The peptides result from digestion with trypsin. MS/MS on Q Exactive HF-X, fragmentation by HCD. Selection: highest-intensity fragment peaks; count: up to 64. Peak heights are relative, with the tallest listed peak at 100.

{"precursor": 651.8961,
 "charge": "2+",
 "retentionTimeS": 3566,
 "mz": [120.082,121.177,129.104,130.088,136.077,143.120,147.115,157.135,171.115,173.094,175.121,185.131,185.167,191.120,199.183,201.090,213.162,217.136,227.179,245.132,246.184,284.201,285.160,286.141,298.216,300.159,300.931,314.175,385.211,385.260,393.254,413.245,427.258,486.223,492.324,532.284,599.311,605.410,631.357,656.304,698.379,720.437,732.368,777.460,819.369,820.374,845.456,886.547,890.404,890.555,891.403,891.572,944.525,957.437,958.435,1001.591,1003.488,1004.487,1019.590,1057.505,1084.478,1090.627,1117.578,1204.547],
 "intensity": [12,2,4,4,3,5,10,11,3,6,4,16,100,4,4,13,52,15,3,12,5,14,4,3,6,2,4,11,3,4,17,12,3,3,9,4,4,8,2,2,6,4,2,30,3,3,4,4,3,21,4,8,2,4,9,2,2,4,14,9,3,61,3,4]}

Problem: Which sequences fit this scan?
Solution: VIAELGDIVFVK 99%

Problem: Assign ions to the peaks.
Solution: 147.115 [y1], 246.184 [y2], 393.254 [y3], 492.324 [y4], 605.410 [y5], 720.437 [y6], 777.460 [y7], 1019.590 [y9], 1090.627 [y10], 213.162 [b2], 284.201 [b3], 413.245 [b4], 698.379 [b7], 129.104 [y1-H2O], 130.088 [y1-NH3], 185.167 [a2], 143.120 [internal LG-CO], 157.135 [internal IA-CO], 171.115 [internal LG], 173.094 [internal AE-CO], 185.131 [internal IA], 201.090 [internal AE], 286.141 [internal LGD], 300.159 [internal ELG], 314.175 [internal IAE], 385.211 [internal GDIV], 427.258 [internal IAEL], 120.082 [immonium F]